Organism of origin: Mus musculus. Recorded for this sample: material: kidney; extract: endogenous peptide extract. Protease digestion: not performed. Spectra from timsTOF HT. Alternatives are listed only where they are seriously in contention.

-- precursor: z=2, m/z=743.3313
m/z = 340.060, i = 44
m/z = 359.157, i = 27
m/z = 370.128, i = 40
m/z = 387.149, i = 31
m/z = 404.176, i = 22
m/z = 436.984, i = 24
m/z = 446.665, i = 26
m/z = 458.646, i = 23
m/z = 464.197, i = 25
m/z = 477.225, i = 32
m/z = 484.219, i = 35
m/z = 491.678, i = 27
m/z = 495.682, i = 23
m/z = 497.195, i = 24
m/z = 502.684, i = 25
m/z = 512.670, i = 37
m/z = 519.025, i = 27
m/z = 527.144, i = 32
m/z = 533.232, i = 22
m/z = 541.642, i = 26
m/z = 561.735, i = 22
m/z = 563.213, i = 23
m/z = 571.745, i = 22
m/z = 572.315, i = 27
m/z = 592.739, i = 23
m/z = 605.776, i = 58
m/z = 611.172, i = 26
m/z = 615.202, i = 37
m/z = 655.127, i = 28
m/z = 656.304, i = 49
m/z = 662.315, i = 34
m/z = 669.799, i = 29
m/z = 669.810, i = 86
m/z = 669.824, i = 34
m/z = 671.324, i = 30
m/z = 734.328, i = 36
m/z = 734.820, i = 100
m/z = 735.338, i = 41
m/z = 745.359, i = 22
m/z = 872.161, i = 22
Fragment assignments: y3 +QQE (404.176); b9++ (477.225); b11++ +EQ (605.776); b12++ +Q (669.810); y3-NH3 (387.149); b10-NH3++ (533.232); parent-H2O++ (734.328); parent-NH3++ (734.820)
Candidates, best first:
1. SRTPSASHEEQQE [90%]
Modifications: none; Formula: C58H92N20O26; Theoretical neutral mass: 1484.6492 Da; Precursor mass error: -0.8 ppm; Intensity explained: 29%; Protein's organism: Mus musculus; Precursor neutral mass: 1484.648 Da